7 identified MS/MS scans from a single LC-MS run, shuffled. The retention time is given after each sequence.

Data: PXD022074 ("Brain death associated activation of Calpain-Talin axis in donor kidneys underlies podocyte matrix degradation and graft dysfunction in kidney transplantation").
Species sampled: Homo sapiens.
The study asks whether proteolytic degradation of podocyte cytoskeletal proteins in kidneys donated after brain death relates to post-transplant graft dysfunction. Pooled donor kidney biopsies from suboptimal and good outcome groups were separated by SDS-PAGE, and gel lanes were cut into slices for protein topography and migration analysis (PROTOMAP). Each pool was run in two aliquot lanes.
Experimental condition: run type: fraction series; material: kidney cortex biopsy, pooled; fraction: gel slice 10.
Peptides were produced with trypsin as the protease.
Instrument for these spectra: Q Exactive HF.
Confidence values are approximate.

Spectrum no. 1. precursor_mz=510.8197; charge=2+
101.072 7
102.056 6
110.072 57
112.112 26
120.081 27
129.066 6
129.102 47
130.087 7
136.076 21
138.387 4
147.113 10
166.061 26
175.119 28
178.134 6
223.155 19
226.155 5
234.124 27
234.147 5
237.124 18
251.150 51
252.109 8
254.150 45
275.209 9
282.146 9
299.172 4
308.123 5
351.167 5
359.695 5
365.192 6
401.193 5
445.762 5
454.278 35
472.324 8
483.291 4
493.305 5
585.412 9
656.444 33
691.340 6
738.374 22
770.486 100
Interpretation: LHNALALIR
Assignment confidence: 0.99
Labelled peaks: {"immonium H": 110.07, "y1+": 175.12, "a2+": 223.16, "b2+": 251.15, "HN internal": 252.11, "NAL internal": 299.17, "b3+": 365.19, "y8-NH3++": 445.76, "y8++": 454.28, "y4+": 472.32, "y5+": 585.41, "y6+": 656.44, "y7+": 770.49}
RT: 39.3 min

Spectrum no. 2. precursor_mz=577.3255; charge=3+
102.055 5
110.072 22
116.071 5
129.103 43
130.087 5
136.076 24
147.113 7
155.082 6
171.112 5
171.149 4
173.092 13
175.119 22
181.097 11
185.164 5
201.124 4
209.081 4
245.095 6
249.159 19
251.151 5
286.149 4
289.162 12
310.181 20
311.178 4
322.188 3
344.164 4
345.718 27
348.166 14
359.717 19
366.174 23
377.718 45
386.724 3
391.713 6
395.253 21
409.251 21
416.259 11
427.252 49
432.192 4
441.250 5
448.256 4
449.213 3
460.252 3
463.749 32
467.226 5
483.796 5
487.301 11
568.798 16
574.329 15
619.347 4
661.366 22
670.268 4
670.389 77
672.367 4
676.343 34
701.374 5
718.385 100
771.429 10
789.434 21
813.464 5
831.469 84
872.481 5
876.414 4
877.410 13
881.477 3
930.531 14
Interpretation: EAKKPM(ox)VVLGSSALQR
Assignment confidence: 0.99
Labelled peaks: {"a1+": 102.06, "a2+": 173.09, "y1+": 175.12, "y2-NH3+": 286.15, "PM(ox)V internal": 344.16, "b7-H2O++": 391.71, "y3+": 416.26, "b8-H2O++": 441.25, "y4+": 487.30, "y5+": 574.33, "y6+": 661.37, "b6+": 701.37, "y7+": 718.39, "y8-H2O+": 813.46, "y8+": 831.47, "b8-H2O+": 881.48, "y9+": 930.53}
RT: 32.0 min

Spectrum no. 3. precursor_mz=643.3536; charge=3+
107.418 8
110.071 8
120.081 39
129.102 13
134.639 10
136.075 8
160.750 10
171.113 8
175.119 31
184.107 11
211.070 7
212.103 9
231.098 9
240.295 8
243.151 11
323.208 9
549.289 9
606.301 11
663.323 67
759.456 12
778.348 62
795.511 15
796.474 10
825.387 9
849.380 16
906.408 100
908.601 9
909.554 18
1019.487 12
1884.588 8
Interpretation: NPPKVLFLLGADGGC(cam)ITR
Assignment confidence: 0.99
Labelled peaks: {"immonium F": 120.08, "LG internal": 171.11, "y1+": 175.12, "a2+": 184.11, "b2+": 212.10, "PPK internal": 323.21, "y4+": 549.29, "y5+": 606.30, "y6+": 663.32, "y7+": 778.35, "b7+": 796.47, "y8+": 849.38, "y9+": 906.41, "b8+": 909.55, "y10+": 1019.49}
RT: 57.6 min

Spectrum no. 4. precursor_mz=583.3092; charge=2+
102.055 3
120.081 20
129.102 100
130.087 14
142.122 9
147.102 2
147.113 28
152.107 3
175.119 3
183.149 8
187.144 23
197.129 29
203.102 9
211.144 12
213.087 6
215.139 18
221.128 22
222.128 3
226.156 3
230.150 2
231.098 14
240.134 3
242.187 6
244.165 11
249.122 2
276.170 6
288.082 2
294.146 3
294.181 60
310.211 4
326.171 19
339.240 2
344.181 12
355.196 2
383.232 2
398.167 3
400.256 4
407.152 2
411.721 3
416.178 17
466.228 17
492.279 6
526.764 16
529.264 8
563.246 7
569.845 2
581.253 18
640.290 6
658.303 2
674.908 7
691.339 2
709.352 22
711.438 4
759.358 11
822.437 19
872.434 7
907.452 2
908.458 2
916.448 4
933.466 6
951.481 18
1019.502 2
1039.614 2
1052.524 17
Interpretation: ITEIKDGDFK
Assignment confidence: 0.99
Labelled peaks: {"immonium E": 102.06, "immonium F": 120.08, "y1-H2O+": 129.10, "y1-NH3+": 130.09, "y1+": 147.11, "a2+": 187.14, "b2-H2O+": 197.13, "TE-CO internal": 203.10, "TE-H2O internal": 213.09, "b2+": 215.14, "TE internal": 231.10, "IK internal": 242.19, "y2-H2O+": 276.17, "DGD internal": 288.08, "y2+": 294.18, "b3-H2O+": 326.17, "b3+": 344.18, "y7++": 411.72, "KDGD internal": 416.18, "y4+": 466.23, "y9++": 526.76, "y5-H2O+": 563.25, "y5+": 581.25, "y6-H2O+": 691.34, "y6+": 709.35, "y7+": 822.44, "b8+": 872.43, "y8-H2O+": 933.47, "y8+": 951.48, "b9+": 1019.50, "y9+": 1052.52}
RT: 30.7 min

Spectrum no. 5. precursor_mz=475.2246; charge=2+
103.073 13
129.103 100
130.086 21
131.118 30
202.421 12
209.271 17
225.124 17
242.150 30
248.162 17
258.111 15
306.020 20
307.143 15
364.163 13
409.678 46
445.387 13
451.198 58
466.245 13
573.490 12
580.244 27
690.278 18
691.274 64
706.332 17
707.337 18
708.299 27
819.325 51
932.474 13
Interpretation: IQQESGC(cam)K
Assignment confidence: 0.99
Labelled peaks: {"y1-H2O+": 129.10, "y1-NH3+": 130.09, "b2-NH3+": 225.12, "b2+": 242.15, "y2+": 307.14, "y3+": 364.16, "y7-H2O++": 409.68, "y4+": 451.20, "y5+": 580.24, "y6-NH3+": 691.27, "y6+": 708.30, "y7-NH3+": 819.33}
RT: 18.4 min

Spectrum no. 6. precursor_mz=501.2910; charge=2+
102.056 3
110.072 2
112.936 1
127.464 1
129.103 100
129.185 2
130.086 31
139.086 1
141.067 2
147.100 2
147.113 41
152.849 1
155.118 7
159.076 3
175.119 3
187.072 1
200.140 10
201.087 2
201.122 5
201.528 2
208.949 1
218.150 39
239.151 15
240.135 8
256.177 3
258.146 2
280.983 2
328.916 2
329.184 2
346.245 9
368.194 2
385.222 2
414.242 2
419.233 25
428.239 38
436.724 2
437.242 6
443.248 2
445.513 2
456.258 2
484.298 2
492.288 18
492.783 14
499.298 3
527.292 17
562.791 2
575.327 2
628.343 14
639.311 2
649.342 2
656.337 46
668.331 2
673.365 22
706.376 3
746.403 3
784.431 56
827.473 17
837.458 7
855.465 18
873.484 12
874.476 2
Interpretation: VREAAEKAK
Assignment confidence: 0.99
Labelled peaks: {"immonium E": 102.06, "y1-H2O+": 129.10, "y1-NH3+": 130.09, "y1+": 147.11, "y2-H2O+": 200.14, "EA internal": 201.09, "y2-NH3+": 201.12, "y2+": 218.15, "b2-NH3+": 239.15, "EK-H2O internal": 240.14, "b2+": 256.18, "EK internal": 258.15, "AEK internal": 329.18, "y3+": 346.25, "b3-NH3+": 368.19, "b3+": 385.22, "b8-H2O++": 419.23, "b8++": 428.24, "y8-NH3++": 443.25, "b4+": 456.26, "precursor-H2O++": 492.29, "precursor-NH3++": 492.78, "a5+": 499.30, "b5+": 527.29, "a6+": 628.34, "b6-NH3+": 639.31, "b6+": 656.34, "y7+": 746.40, "b7+": 784.43, "a8+": 827.47, "b8-H2O+": 837.46, "b8+": 855.47}
RT: 17.4 min

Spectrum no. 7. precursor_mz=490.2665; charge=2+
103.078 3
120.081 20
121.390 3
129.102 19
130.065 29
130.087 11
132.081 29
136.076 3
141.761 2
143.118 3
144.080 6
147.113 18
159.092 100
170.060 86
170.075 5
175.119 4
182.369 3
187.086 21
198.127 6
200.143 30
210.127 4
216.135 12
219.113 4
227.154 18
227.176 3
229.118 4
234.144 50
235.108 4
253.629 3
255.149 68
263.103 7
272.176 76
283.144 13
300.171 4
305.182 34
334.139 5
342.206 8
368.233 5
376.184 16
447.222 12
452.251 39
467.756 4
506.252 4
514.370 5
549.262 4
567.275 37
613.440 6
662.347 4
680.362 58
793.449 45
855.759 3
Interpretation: WLLDFASK
Assignment confidence: 0.99
Labelled peaks: {"immonium F": 120.08, "y1-H2O+": 129.10, "y1-NH3+": 130.09, "y1+": 147.11, "immonium W": 159.09, "y2-H2O+": 216.14, "FA internal": 219.11, "LL internal": 227.18, "LD internal": 229.12, "y2+": 234.14, "DF-CO internal": 235.11, "DF internal": 263.10, "a2+": 272.18, "b2+": 300.17, "y3+": 305.18, "DFA internal": 334.14, "LLD internal": 342.21, "LDF internal": 376.18, "LDFA internal": 447.22, "y4+": 452.25, "y5-H2O+": 549.26, "y5+": 567.28, "y6-H2O+": 662.35, "y6+": 680.36, "y7+": 793.45}
RT: 61.5 min